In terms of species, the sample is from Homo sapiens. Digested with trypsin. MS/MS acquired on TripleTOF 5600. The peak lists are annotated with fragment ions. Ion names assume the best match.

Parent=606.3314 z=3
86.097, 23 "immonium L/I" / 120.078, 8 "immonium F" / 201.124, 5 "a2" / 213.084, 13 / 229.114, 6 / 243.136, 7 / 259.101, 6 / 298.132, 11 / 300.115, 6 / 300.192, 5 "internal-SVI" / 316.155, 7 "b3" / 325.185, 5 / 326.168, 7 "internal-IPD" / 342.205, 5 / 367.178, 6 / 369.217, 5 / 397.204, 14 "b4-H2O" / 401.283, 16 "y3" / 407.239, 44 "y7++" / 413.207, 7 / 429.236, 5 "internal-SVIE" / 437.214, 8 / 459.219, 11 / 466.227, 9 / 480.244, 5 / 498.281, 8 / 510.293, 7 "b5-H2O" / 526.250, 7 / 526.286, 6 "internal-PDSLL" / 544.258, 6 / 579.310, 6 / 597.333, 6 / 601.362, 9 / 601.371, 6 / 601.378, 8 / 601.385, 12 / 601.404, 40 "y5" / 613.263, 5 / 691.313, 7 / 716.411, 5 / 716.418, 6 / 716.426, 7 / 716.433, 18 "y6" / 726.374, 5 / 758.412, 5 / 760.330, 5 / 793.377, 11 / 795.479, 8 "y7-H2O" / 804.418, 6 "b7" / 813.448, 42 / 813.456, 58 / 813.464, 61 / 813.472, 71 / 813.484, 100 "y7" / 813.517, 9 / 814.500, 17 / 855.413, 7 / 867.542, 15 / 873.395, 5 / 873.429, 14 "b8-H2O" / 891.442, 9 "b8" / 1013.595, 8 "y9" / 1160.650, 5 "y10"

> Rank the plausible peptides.
LDSVIEFSIPDSLLIR
Confidence: 99%
Lower-ranked matches: none

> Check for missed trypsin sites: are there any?
None.